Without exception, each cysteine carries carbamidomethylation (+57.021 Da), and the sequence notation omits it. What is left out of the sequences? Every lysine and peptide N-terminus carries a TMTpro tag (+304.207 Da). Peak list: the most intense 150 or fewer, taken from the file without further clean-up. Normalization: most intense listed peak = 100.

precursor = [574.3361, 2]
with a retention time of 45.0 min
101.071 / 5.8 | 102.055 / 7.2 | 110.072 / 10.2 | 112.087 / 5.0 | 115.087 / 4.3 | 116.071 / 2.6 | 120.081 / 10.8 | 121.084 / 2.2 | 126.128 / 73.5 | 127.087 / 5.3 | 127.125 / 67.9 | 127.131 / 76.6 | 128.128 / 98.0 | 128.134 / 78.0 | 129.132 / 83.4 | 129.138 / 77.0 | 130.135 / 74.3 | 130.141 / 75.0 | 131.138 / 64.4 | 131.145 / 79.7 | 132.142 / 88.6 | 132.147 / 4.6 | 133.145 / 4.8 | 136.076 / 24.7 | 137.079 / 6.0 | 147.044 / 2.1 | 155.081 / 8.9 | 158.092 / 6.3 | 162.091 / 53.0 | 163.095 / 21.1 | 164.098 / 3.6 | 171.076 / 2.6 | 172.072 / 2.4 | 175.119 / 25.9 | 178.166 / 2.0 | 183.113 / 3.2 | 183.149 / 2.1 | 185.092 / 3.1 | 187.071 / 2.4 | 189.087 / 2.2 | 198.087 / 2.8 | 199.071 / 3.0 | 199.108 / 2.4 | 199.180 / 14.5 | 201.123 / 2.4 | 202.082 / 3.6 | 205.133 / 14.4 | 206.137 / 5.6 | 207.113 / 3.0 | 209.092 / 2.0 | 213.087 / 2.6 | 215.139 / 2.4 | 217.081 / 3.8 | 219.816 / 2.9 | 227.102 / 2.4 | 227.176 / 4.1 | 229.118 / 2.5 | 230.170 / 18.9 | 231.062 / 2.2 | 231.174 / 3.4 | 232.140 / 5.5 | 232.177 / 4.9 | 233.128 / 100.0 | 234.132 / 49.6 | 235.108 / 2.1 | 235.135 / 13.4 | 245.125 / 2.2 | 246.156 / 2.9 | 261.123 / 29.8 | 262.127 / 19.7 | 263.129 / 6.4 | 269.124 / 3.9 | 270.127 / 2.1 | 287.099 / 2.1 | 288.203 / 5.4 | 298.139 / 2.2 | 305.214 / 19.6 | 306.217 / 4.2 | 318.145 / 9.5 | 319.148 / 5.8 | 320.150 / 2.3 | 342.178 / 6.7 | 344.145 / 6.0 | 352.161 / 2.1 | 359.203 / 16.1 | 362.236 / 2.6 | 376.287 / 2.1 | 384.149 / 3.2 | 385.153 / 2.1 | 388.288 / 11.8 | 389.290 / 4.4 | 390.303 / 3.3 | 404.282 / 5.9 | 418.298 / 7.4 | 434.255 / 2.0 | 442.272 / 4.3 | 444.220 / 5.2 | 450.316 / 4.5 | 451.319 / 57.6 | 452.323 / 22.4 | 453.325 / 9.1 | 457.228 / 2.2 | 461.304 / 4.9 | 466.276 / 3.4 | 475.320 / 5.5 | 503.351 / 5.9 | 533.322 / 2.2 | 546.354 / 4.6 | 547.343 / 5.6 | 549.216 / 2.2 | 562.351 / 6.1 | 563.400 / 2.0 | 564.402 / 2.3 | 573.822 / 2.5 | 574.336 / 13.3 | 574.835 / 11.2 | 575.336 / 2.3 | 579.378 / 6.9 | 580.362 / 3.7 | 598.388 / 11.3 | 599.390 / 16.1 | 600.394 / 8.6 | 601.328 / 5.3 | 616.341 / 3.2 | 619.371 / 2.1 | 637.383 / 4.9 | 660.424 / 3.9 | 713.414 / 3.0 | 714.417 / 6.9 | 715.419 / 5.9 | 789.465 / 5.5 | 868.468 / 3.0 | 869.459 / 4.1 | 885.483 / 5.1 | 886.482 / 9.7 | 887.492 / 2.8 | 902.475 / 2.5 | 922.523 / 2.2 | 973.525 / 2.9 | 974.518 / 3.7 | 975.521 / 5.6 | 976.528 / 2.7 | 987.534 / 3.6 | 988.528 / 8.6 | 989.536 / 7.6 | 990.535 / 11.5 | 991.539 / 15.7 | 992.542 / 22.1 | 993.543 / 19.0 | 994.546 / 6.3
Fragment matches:
mz,ion
175.119,y(1) +R
359.203,y(3) +PS
601.328,y(5) +IE
418.298,b(1) +L
547.343,b(2) +E
660.424,b(3) +I
789.465,b(4) +E
158.092,y(1)-NH3
245.125,y(2)-NH3
342.178,y(3)-NH3
390.303,a(1)
574.336,precursor++
102.055,imm. E
112.087,imm. R-NH3
305.214,whole tag
126.128,reporter ion
127.125,reporter ion
127.131,reporter ion
128.128,reporter ion
128.134,reporter ion
129.132,reporter ion
129.138,reporter ion
130.135,reporter ion
130.141,reporter ion
131.138,reporter ion
131.145,reporter ion
132.142,reporter ion
132.147,reporter ion
133.145,reporter ion
306.217,whole tag isotope
574.835,precursor++ isotope
575.336,precursor++ 2nd isotope
Call: LEIEPSR [moderate, 80%]

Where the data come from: This one is from Arabidopsis thaliana. Sample details: material: seedlings; medium: MS solid medium. Proteins were proteolysed with trypsin. Setup: Q Exactive HF, HCD.